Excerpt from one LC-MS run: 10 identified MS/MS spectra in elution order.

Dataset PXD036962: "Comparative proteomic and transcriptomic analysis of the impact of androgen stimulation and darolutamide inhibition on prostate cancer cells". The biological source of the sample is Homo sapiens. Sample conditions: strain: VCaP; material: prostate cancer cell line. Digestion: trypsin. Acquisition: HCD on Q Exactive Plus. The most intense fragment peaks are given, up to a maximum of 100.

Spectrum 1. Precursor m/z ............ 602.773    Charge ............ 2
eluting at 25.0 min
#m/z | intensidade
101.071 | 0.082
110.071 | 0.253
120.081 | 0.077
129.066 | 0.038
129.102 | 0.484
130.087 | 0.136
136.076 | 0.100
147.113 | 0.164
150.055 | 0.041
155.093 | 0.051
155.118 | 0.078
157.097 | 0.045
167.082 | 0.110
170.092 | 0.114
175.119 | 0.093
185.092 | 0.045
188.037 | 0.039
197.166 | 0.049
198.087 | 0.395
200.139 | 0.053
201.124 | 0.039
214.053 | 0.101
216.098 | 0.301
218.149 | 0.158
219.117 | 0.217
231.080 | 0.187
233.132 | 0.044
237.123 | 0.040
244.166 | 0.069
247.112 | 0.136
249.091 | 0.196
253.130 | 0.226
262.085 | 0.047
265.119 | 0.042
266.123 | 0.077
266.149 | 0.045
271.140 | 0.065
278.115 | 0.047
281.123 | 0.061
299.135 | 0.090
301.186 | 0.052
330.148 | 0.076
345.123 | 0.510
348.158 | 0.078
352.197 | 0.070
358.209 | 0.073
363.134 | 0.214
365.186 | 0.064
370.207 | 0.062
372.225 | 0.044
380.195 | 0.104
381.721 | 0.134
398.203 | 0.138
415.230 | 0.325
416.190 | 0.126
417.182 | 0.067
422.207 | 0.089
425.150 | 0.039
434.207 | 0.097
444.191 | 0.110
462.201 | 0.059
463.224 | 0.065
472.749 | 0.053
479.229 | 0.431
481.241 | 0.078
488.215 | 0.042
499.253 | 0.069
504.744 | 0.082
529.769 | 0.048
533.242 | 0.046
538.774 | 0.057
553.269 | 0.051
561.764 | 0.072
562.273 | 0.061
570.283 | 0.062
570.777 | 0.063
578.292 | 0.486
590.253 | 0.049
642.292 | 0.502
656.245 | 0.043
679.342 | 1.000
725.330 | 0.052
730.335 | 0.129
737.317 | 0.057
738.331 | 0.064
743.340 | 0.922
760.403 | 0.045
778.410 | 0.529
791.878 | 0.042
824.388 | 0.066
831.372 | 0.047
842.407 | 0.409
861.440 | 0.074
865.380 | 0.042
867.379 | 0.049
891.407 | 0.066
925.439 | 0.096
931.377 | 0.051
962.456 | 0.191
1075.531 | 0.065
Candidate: GGTM[Oxidation]VTYGGM[Oxidation]AK, probability 99%
Modified residues: oxidation on M4 and oxidation on M10; Share of listed intensity explained: 62%; Source protein: Enoyl-[acyl-carrier-protein] reductase, mitochondrial (MECR, Q9BV79); Location: 279-290
Fragment matches: y1 at 147.113, y2 at 218.149, y3 at 365.186, y4 at 422.207, y5 at 479.229, y6 at 642.292, y7 at 743.340, y8 at 842.407, b3 at 216.098, b4 at 363.134, b5 at 462.201, y1-18 at 129.102, y1-17 at 130.087, y2-18 at 200.139, y2-17 at 201.124, y3-64 at 301.186, y3-17 at 348.158, y4-64 at 358.209, y5-64 at 415.230, y6-64 at 578.292, y7-64 at 679.342, y7-18 at 725.330, y8-64 at 778.410, y9-64 at 925.439, b3-18 at 198.087, b4-64 at 299.135, b4-18 at 345.123, b5-64 at 398.203, b5-18 at 444.191, b6-64 at 499.253, a5 at 434.207, int(GGM[Oxidation]) at 262.085, int(YGG) at 278.115, int(YGGM[Oxidation]) at 425.150, immonium Y at 136.076

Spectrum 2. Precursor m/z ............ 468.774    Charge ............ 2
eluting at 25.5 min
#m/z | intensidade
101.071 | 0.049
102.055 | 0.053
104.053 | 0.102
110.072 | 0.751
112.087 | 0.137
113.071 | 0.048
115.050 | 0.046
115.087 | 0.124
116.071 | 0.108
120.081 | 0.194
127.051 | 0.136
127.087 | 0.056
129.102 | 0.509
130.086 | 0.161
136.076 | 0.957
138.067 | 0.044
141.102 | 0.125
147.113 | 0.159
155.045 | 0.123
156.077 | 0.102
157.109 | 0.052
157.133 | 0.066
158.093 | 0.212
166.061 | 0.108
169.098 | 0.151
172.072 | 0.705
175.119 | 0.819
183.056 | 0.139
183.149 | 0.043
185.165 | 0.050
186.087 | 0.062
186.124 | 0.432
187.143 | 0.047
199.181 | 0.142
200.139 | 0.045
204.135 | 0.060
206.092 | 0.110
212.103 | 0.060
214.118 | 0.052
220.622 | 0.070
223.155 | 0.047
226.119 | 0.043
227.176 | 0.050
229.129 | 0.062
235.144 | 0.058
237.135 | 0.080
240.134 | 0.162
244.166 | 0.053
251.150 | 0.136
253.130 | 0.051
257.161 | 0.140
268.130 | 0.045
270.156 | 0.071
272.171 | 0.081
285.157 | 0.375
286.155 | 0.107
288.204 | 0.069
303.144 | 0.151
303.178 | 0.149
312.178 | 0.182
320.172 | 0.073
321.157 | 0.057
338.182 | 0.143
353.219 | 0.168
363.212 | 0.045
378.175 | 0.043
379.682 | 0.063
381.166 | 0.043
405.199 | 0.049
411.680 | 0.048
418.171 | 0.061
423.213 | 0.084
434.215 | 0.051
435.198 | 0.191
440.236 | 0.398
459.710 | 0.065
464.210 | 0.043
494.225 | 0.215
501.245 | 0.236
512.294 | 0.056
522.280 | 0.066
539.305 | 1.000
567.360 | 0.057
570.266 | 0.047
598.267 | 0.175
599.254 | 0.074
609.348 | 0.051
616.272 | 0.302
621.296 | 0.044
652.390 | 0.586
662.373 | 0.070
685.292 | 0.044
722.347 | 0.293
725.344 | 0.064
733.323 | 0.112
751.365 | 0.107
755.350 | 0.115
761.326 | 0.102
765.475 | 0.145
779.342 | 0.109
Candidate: GNLIVHQR, probability 99%
Modified residues: none; Share of listed intensity explained: 40%
Fragment matches: y1 at 175.119, y2 at 303.178, y3 at 440.236, y4 at 539.305, y4^2+ at 270.156, y5 at 652.390, y6 at 765.475, b2 at 172.072, b3 at 285.157, y1-18 at 157.109, y1-17 at 158.093, y2-17 at 286.155, y3-17 at 423.213, y4-17 at 522.280, b2-17 at 155.045, b3-17 at 268.130, a3 at 257.161, immonium Q at 101.071, immonium H at 110.072, immonium R-17 at 112.087

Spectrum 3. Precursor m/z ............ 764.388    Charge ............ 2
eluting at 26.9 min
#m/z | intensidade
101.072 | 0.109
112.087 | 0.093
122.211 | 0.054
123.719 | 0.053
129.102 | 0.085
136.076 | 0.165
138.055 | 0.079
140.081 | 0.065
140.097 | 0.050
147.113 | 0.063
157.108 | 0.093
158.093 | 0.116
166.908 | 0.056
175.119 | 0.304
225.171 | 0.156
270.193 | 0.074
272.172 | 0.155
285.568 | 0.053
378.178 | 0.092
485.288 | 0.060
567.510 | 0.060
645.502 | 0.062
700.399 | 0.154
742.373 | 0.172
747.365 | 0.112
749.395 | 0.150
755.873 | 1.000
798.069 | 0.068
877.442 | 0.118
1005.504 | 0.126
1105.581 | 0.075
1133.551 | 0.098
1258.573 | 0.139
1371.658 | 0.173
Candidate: RISQTYQQQYGR, probability 99%
Modified residues: none; Share of listed intensity explained: 65%; Source protein: Annexin A4 (ANXA4, P09525); Location: 123-134
Fragment matches: y1 at 175.119, y10 at 1258.573, y11 at 1371.658, b2 at 270.193, b4 at 485.288, b6 at 749.395, b7 at 877.442, b8 at 1005.504, b9 at 1133.551, y1-18 at 157.108, y1-17 at 158.093, y3-17 at 378.178, precursor-17^2+ at 755.873, immonium Q at 101.072, immonium R-17 at 112.087, immonium Y at 136.076

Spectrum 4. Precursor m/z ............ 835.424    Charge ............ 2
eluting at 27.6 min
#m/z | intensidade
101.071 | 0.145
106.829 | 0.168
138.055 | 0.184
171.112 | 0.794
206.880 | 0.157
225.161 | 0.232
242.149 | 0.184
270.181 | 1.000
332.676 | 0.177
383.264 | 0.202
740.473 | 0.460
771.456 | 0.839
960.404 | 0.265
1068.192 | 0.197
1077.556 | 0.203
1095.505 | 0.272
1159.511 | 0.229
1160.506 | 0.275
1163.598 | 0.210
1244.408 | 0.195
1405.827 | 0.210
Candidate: AVVLQAQNQM[Oxidation]SEAHK, probability 90%
Modified residues: oxidation on M10; Share of listed intensity explained: 44%; Source protein: Anaphase-promoting complex subunit 5 (ANAPC5, Q9UJX4); Location: 548-562
Fragment matches: y8 at 960.404, y10 at 1159.511, b2 at 171.112, b3 at 270.181, b4 at 383.264, immonium Q at 101.071, y10 iso1 at 1160.506

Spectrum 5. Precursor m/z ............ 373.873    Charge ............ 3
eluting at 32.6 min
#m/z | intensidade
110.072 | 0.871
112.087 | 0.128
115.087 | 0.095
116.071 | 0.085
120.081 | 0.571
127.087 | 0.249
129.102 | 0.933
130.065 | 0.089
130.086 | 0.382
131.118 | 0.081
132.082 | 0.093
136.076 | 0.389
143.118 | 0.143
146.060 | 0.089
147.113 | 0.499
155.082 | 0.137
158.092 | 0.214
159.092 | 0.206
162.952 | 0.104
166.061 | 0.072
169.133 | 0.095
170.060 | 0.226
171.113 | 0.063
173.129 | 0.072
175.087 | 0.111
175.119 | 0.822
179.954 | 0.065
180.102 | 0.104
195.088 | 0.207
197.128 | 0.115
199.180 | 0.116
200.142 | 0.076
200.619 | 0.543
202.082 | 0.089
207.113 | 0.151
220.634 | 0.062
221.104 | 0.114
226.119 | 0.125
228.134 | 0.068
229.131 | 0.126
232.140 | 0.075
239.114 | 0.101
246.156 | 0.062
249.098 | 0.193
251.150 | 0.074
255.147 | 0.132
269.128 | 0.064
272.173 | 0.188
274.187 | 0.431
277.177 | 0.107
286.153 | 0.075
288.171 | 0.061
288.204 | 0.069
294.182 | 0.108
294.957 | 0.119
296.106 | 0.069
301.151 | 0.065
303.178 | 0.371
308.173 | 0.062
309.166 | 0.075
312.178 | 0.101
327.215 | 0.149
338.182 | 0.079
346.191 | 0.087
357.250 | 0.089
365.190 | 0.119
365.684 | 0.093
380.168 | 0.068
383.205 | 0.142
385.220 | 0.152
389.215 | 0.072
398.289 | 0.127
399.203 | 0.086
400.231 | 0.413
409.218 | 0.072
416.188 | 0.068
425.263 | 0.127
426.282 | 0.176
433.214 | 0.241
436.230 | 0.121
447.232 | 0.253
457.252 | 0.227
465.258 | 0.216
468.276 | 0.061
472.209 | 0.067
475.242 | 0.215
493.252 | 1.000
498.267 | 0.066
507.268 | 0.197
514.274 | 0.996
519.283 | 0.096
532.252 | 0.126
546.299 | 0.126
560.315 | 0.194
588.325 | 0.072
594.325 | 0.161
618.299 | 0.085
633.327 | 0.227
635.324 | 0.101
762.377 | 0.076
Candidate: HGLGAGLGGPGAR, probability 99%
Modified residues: none; Share of listed intensity explained: 39%; Source protein: DDB1- and CUL4-associated factor 10 (DCAF10, Q5QP82); Location: 110-122
Fragment matches: y1 at 175.119, y2 at 246.156, y3 at 303.178, y4 at 400.231, y4^2+ at 200.619, y5 at 457.252, y5^2+ at 229.131, y6 at 514.274, b2 at 195.088, b3 at 308.173, b4 at 365.190, b5 at 436.230, b6 at 493.252, b10^2+ at 409.218, y1-17 at 158.092, y3-17 at 286.153, y4-17 at 383.205, b6-18 at 475.242, b7-18 at 588.325, a6 at 465.258, int(PGA) at 226.119, int(GLG) at 228.134, immonium H at 110.072, immonium R-17 at 112.087

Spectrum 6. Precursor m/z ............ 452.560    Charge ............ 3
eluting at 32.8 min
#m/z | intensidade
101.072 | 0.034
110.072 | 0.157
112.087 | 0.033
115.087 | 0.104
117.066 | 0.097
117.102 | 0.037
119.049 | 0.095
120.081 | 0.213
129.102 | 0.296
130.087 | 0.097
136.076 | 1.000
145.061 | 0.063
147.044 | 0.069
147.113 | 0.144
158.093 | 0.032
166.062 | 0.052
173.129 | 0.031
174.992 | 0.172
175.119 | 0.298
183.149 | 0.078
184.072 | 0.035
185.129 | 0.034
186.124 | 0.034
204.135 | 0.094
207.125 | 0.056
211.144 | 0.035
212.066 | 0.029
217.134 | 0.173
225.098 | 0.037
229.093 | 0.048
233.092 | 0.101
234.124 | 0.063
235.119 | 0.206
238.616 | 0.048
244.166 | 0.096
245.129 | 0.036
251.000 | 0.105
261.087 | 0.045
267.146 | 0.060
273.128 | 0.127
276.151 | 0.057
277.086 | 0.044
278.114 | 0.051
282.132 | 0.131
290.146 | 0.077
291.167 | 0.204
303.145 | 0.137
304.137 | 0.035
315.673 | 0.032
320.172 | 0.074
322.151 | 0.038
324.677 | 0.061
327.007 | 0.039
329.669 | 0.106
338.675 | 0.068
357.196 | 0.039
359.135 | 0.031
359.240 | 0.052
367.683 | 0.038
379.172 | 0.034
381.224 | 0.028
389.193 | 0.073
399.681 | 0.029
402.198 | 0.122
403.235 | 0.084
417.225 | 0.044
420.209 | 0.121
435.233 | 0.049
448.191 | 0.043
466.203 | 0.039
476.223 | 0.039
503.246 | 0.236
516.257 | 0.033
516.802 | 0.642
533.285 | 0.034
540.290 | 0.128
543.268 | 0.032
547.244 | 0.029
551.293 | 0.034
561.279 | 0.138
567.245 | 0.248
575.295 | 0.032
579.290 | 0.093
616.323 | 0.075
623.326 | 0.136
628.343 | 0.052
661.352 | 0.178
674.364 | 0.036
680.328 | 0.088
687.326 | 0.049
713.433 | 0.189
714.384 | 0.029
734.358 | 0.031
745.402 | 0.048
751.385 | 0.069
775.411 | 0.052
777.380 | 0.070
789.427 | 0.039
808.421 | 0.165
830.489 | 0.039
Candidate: GSPHSLPLM[Oxidation]ESGK, probability 99%
Modified residues: oxidation on M9; Share of listed intensity explained: 31%
Fragment matches: y1 at 147.113, y2 at 204.135, y3 at 291.167, y4 at 420.209, y5 at 567.245, y6 at 680.328, y7 at 777.380, y7^2+ at 389.193, b2 at 145.061, b4 at 379.172, b5 at 466.203, b6 at 579.290, b6^2+ at 290.146, b7^2+ at 338.675, b8 at 789.427, y1-18 at 129.102, y1-17 at 130.087, y2-18 at 186.124, y4-18 at 402.198, y5-64 at 503.246, y7-64^2+ at 357.196, b5-18 at 448.191, b6-18 at 561.279, b7-18^2+ at 329.669, a2 at 117.066, a6 at 551.293, int(SPH) at 322.151, int(PHSL) at 435.233, immonium H at 110.072

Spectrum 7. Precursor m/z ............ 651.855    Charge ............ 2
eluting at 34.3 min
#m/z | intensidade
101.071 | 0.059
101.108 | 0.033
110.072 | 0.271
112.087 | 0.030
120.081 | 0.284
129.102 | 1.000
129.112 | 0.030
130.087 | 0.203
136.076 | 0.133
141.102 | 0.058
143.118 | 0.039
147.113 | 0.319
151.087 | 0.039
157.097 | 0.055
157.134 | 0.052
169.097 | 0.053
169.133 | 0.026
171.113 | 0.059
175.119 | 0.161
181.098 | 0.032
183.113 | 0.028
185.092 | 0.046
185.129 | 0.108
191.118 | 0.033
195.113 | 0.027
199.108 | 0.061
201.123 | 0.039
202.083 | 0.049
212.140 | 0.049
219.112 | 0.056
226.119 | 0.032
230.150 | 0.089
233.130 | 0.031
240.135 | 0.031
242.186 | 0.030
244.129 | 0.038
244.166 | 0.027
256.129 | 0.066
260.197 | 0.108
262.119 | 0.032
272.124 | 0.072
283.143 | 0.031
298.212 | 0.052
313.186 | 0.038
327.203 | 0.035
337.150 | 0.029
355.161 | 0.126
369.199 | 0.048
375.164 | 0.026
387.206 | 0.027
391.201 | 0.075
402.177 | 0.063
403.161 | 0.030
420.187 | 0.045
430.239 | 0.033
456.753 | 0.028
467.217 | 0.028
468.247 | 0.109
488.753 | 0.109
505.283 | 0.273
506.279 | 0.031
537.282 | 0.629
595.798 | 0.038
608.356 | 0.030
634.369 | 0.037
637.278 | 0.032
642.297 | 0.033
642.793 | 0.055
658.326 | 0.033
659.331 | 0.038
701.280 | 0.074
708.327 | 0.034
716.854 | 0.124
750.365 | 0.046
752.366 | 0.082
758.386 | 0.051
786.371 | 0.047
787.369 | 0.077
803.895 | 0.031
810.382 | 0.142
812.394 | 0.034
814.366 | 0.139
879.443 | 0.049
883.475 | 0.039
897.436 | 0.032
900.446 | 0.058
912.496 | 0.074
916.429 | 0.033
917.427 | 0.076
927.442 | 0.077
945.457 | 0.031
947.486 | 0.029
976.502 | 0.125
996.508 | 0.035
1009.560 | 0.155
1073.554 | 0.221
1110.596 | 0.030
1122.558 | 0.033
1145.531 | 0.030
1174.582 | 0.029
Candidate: KTPPTM[Oxidation]EEILK, probability 99%
Modified residues: oxidation on M6; Share of listed intensity explained: 43%; Source protein: NADH dehydrogenase [ubiquinone] 1 alpha subcomplex assembly factor 2 (NDUFAF2, Q8N183); Location: 80-90
Fragment matches: y1 at 147.113, y2 at 260.197, y7 at 879.443, y8 at 976.502, y8^2+ at 488.753, y9 at 1073.554, y9^2+ at 537.282, b2 at 230.150, b3 at 327.203, y1-18 at 129.102, y1-17 at 130.087, y2-18 at 242.186, y8-64^2+ at 456.753, y9-64 at 1009.560, y9-64^2+ at 505.283, b2-18 at 212.140, a1 at 101.108, int(PPTM[Oxidation]EE) at 701.280
Likely interfering peptide: GVDLQENNPASR/2 at m/z 650.32, with b2 at 157.097, y1 at 175.119, b3 at 272.124, y4 at 430.239, y6 at 658.326, y7 at 787.369

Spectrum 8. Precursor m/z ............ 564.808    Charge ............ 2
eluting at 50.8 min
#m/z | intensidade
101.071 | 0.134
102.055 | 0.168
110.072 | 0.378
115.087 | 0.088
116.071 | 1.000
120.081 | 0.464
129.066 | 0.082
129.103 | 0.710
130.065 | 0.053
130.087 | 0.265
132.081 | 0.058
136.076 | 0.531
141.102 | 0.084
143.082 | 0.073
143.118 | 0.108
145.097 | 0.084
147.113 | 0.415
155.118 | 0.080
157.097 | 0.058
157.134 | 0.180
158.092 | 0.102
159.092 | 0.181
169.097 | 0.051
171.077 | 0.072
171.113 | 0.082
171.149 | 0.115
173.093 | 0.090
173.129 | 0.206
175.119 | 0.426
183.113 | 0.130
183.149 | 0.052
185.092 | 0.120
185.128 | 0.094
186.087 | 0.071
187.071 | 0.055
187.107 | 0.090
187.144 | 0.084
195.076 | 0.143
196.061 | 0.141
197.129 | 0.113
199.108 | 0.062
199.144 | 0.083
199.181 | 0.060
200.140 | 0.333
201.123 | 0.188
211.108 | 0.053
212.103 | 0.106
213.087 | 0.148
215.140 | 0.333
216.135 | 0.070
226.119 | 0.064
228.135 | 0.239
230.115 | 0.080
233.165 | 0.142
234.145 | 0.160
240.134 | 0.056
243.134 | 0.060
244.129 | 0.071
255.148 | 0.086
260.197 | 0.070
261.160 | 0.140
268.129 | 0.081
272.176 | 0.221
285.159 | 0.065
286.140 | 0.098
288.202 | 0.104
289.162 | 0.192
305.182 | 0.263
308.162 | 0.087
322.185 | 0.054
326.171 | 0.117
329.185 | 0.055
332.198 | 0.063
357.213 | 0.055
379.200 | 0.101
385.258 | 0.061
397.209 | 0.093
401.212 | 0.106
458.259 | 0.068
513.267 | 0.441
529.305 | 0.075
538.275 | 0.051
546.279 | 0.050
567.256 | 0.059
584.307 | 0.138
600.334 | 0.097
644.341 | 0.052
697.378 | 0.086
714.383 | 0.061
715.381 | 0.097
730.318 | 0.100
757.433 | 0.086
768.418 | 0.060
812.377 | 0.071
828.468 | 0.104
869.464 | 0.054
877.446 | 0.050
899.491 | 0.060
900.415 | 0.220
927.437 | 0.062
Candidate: WIKDTIAANP, probability 90%
Modified residues: none; Share of listed intensity explained: 15%; Source protein: Kallikrein-2 (KLK2, P20151); Location: 252-261
Fragment matches: y1 at 116.071, y2 at 230.115, b5 at 644.341, b6 at 757.433, b7 at 828.468, b8 at 899.491, y2-18 at 212.103, y2-17 at 213.087, a2 at 272.176, immonium W at 159.092

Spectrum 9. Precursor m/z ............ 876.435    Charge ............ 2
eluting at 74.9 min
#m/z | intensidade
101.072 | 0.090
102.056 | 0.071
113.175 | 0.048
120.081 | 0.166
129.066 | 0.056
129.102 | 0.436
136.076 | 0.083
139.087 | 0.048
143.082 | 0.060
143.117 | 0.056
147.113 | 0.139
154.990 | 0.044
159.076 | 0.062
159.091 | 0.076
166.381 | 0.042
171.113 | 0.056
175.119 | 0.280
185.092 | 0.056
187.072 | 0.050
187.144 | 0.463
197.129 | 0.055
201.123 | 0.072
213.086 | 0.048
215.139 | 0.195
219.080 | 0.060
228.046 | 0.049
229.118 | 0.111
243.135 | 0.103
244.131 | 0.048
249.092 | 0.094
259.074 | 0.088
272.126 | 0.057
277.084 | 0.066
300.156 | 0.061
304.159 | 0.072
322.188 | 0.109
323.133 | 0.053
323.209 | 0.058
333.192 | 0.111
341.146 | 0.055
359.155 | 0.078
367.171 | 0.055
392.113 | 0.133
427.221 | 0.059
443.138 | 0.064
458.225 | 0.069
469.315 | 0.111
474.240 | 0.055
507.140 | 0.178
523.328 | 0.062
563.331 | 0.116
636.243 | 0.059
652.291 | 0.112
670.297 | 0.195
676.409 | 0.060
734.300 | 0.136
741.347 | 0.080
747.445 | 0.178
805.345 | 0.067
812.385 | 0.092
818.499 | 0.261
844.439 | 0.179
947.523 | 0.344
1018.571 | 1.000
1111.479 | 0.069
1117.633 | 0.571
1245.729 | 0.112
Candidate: M[Oxidation]EDDKVAEAAIQIFR, probability 99%
Modified residues: oxidation on M1; Share of listed intensity explained: 59%; Source protein: Sister chromatid cohesion protein PDS5 homolog A (PDS5A, Q29RF7); Location: 689-703
Fragment matches: y1 at 175.119, y2 at 322.188, y4 at 563.331, y5 at 676.409, y6 at 747.445, y7 at 818.499, y8 at 947.523, y9 at 1018.571, y10 at 1117.633, y11 at 1245.729, b2 at 277.084, b3 at 392.113, b4 at 507.140, b6 at 734.300, b7 at 805.345, b2-64 at 213.086, b2-18 at 259.074, b4-64 at 443.138, b7-64 at 741.347, a2 at 249.092, precursor-64^2+ at 844.439, int(AA) at 143.082, int(VA-28) at 143.117, int(VA) at 171.113, int(DK) at 244.131, int(AEA) at 272.126, int(VAE) at 300.156, int(DDK) at 359.155, int(DDKV) at 458.225, immonium Q at 101.072, immonium E at 102.056, immonium F at 120.081

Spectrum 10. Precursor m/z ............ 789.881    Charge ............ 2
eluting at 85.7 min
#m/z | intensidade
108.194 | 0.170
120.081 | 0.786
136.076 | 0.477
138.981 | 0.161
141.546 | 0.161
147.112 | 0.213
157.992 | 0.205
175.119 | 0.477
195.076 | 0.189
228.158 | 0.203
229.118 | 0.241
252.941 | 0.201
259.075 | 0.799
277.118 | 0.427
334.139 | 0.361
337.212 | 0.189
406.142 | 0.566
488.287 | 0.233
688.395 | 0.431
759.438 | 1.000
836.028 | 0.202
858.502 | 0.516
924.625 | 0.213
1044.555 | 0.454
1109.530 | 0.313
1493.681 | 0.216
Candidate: [Gln->pyro-Glu]-QM[Oxidation]FEGEVASLEALR, probability 99%
Modified residues: cyclisation to pyroglutamate on the N-terminus and oxidation on M2; Share of listed intensity explained: 69%; Source protein: Fructosamine-3-kinase (FN3K, Q9H479); Location: 50-63
Fragment matches: y1 at 175.119, y4 at 488.287, y6 at 688.395, y7 at 759.438, y8 at 858.502, y10 at 1044.555, b2 at 259.075, b3 at 406.142, b2-64 at 195.076, int(EV) at 229.118, int(FE) at 277.118, int(FEG) at 334.139, immonium F at 120.081